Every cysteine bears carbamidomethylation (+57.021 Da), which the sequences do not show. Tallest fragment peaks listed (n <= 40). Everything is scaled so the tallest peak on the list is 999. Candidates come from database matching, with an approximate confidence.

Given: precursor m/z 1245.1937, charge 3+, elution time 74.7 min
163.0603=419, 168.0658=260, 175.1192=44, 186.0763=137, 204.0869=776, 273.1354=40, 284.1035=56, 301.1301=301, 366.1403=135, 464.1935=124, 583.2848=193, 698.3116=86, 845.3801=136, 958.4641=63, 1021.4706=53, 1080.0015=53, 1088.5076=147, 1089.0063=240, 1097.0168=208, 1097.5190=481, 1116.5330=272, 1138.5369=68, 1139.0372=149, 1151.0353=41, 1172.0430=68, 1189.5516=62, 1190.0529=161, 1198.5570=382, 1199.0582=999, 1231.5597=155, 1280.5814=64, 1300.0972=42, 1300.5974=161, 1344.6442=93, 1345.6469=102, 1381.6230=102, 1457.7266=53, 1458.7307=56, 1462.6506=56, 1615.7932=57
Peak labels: {"y1 +R": 175.1192, "y5": 583.2848, "y6 +D": 698.3116, "y7 +F": 845.3801, "y8 +L": 958.4641, "y10 +GT": 1116.5330, "y11 +D": 1231.5597, "y12 +L": 1344.6442, "y13 +L": 1457.7266, "y15 +GT": 1615.7932, "b2 +YH": 301.1301, "b3 +Y": 464.1935, "a2": 273.1354, "HexNAc-2H2O": 168.0658, "HexNAc-H2O": 186.0763, "HexNAc": 204.0869, "HexHexNAc": 366.1403, "Y0++": 1097.0168, "Y1++": 1198.5570, "Y2++": 1300.0972, "Y0++ M+1": 1097.5190, "Y1++ M+1": 1199.0582, "y12 M+1": 1345.6469, "y13 M+1": 1458.7307}
Candidate: YHYN(HexNAc2Hex7)GTLLDGTLFDSSYAR - 0.90
Modifications: an N-glycan of composition HexNAc2Hex7 on N4
Calculated mass: 3732.5460 Da
Cleavages seen: 12 of 18
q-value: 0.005
Taxon: Cricetulus griseus
Neutral mass: 3732.559 Da

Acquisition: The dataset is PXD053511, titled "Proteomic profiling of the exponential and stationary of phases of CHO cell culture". Sample origin: Cricetulus griseus. Recorded for this sample: strain: CHO-K1GS (non-antibody producing); material: cell pellet; medium: CD FortiCHO with 4 mM L-glutamine; treatment: cycloheximide before harvest; dose: 100 µg/ml for 5 min; time: 96 h (exponential phase). Digestion: trypsin. Data were collected with HCD fragmentation on Orbitrap Eclipse.